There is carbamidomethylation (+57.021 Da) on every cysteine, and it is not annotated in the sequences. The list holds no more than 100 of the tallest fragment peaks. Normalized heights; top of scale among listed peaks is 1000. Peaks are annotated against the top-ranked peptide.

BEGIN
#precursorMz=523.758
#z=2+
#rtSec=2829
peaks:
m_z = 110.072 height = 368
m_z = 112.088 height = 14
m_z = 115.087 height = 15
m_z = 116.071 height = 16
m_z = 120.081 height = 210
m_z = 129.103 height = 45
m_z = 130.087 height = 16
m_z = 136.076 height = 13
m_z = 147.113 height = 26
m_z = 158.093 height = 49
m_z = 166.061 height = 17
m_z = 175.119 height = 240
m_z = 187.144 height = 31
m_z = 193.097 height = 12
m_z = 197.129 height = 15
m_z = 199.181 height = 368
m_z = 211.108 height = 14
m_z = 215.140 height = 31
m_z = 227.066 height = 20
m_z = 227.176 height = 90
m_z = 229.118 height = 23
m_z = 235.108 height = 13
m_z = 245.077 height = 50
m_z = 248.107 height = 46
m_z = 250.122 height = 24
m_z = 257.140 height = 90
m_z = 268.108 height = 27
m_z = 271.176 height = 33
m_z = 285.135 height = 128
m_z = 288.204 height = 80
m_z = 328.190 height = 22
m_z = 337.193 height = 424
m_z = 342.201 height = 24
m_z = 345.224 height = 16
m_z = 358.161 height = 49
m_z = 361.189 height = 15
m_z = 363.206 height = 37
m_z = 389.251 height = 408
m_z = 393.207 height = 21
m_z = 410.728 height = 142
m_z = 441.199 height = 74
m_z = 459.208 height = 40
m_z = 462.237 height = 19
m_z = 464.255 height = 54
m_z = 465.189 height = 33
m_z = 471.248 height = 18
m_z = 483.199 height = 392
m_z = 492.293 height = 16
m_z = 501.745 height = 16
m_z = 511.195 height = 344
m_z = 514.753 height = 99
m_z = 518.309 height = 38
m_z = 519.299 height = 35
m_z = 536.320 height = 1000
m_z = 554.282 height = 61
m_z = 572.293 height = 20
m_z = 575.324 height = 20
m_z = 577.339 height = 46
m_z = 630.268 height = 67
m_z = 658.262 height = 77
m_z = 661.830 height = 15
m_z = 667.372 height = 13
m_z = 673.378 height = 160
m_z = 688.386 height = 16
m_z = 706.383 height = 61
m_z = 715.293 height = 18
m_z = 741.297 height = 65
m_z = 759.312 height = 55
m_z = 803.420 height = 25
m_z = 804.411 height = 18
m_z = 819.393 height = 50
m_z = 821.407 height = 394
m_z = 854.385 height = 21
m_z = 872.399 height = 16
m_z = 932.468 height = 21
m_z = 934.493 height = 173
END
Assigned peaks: {"175.119": "y1", "288.204": "y2", "389.251": "y3", "536.320": "y4", "673.378": "y5", "337.193": "y5++", "410.728": "y6++", "227.066": "b2", "511.195": "b4", "658.262": "b5", "759.312": "b6", "872.399": "b7", "158.093": "y1-NH3", "271.176": "y2-NH3", "518.309": "y4-H2O", "328.190": "y5-H2O++", "803.420": "y6-NH3", "741.297": "b6-H2O", "854.385": "b7-H2O", "483.199": "a4", "630.268": "a5", "514.753": "precursor-H2O++", "187.144": "internal TL-CO", "197.129": "internal TL-H2O", "215.140": "internal TL", "257.140": "internal FH-CO", "285.135": "internal FH", "110.072": "imm H", "112.088": "imm R-NH3", "120.081": "imm F"}
Ranking:
* [-17.0265]-QDFHFTLR: 0.99
Chemical formula: C49H67N13O13
Monoisotopic mass: 1045.4981 Da
Backbone bonds with an ion: 6 of 7
Measured neutral mass: 1045.501 Da
Residues whose order the peaks leave open: Q1-D2

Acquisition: In terms of species, the sample is from Homo sapiens. enzyme=trypsin. Peptides were fragmented with HCD.